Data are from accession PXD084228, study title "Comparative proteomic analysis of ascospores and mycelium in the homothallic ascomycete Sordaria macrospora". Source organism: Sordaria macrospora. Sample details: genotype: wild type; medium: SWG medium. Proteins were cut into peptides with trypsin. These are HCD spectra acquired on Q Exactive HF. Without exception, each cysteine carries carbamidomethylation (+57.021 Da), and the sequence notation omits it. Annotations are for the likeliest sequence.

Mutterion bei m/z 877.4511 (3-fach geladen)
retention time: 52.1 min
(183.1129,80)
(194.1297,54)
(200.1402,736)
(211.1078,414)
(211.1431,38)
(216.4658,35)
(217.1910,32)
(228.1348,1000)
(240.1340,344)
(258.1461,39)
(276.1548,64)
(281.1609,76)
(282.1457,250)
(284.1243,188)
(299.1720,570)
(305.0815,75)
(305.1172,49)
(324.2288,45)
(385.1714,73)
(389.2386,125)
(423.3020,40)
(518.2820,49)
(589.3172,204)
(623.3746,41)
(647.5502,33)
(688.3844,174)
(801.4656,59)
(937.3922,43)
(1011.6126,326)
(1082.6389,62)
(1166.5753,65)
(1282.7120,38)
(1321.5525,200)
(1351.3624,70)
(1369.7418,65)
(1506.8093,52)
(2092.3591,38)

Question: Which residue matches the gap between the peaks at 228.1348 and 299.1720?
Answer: The gap is 71.0372, which matches alanine (A), residue mass 71.0371.

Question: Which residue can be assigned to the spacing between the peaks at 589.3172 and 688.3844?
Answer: A gap of 99.0672 fits valine (V), residue mass 99.0684.

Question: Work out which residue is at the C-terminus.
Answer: K (lysine).

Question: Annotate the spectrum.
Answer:
276.1548	y(2)
389.2386	y(3)
518.2820	y(4)
589.3172	y(5)
688.3844	y(6)
801.4656	y(7)
1011.6126	y(9)
1082.6389	y(10)
1282.7120	y(12)
1369.7418	y(13)
1506.8093	y(14)
1166.5753	y(22)(2+)
228.1348	b(2)
299.1720	b(3)
258.1461	y(2)-H2O
211.1078	b(2)-NH3
281.1609	b(3)-H2O
282.1457	b(3)-NH3
200.1402	a(2)
211.1431	PL internal
240.1340	APA internal
284.1243	PAD internal
324.2288	PLL internal
385.1714	PADT internal
623.3746	PLLVAE internal

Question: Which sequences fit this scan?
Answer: {"NLAPADTPETNHSEAAPLLVAEIEK": "very strong"}

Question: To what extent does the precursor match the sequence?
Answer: The m/z should be 877.4485 in theory, so the error is +3.0 ppm.

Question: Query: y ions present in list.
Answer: y2, y3, y4, y5, y6, y7, y9, y10, y12, y13, y14 and y22.

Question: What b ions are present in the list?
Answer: b2 and b3.